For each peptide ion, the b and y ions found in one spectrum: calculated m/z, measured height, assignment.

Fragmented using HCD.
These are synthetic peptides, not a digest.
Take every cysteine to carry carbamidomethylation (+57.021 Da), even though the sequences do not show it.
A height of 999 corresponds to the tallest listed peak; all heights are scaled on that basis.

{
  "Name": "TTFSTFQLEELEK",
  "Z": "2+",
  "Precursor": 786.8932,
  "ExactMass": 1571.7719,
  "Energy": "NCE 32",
  "peakList": {"147.113": [260, "y1"], "203.103": [959, "b2"], "276.155": [190, "y2"], "350.171": [110, "b3"], "389.239": [340, "y3"], "437.203": [110, "b4"], "444.737": [20, "y7++"], "518.282": [569, "y4"], "538.251": [30, "b5"], "568.795": [20, "y9++"], "647.325": [619, "y5"], "685.319": [20, "b6"], "685.846": [20, "y11++"], "760.409": [809, "y6"], "813.378": [10, "b7"], "888.467": [549, "y7"], "926.462": [20, "b8"], "1035.536": [819, "y8"], "1136.583": [629, "y9"], "1223.615": [999, "y10"], "1370.684": [529, "y11"], "1471.731": [20, "y12"]}
}

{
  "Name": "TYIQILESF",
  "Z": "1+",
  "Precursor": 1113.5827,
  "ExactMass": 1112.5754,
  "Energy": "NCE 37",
  "peakList": {"166.086": [50, "y1"], "253.118": [50, "y2"], "265.118": [999, "b2"], "378.202": [290, "b3"], "506.261": [140, "b4"], "619.345": [40, "b5"]}
}

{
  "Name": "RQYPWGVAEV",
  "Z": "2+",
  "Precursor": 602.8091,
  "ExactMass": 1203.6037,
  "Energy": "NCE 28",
  "peakList": {"118.086": [120, "y1"], "247.129": [110, "y2"], "318.166": [160, "y3"], "394.696": [160, "b6++"], "444.230": [340, "b7++"], "448.230": [260, "b3"], "479.748": [110, "b8++"], "544.270": [40, "b9++"], "731.362": [270, "b5"], "757.388": [100, "y7"], "788.384": [639, "b6"], "887.452": [999, "b7"], "958.489": [829, "b8"], "1087.532": [310, "b9"]}
}

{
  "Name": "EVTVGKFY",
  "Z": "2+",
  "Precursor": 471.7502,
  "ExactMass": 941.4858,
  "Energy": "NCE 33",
  "peakList": {"182.081": [350, "y1"], "229.118": [230, "b2"], "307.171": [50, "y5++"], "329.150": [569, "y2"], "357.695": [30, "y6++"], "407.229": [10, "y7++"], "457.245": [170, "y3"], "514.266": [999, "y4"], "613.334": [220, "y5"], "614.351": [70, "b6"], "714.382": [250, "y6"], "761.419": [20, "b7"]}
}

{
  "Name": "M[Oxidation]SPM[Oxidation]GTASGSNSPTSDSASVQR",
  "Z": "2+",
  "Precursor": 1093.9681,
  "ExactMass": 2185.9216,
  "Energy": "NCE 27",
  "peakList": {"175.119": [40, "y1"], "235.075": [10, "b2"], "303.178": [70, "y2"], "402.246": [40, "y3"], "479.163": [20, "b4"], "489.278": [90, "y4"], "637.232": [20, "b6"], "647.347": [80, "y6"], "708.269": [50, "b7"], "762.374": [40, "y7"], "795.301": [20, "b8"], "849.406": [50, "y8"], "976.934": [999, "y20++"], "1047.506": [200, "y10"], "1134.539": [90, "y11"], "1140.430": [40, "b12"], "1248.582": [40, "y12"], "1335.614": [30, "y13"], "1392.635": [110, "y14"], "1479.667": [120, "y15"], "1550.704": [70, "y16"], "1708.773": [20, "y18"]}
}

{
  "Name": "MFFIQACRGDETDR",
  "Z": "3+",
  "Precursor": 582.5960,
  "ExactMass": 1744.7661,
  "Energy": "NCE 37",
  "peakList": {"175.119": [460, "y1"], "279.116": [290, "b2"], "290.146": [20, "y2"], "391.194": [110, "y3"], "424.696": [30, "y7++"], "426.185": [90, "b3"], "504.712": [50, "y8++"], "520.236": [240, "y4"], "540.230": [150, "y9++"], "604.260": [400, "y10++"], "635.263": [30, "y5"], "660.802": [500, "y11++"], "692.285": [130, "y6"], "734.336": [999, "y12++"], "807.870": [360, "y13++"]}
}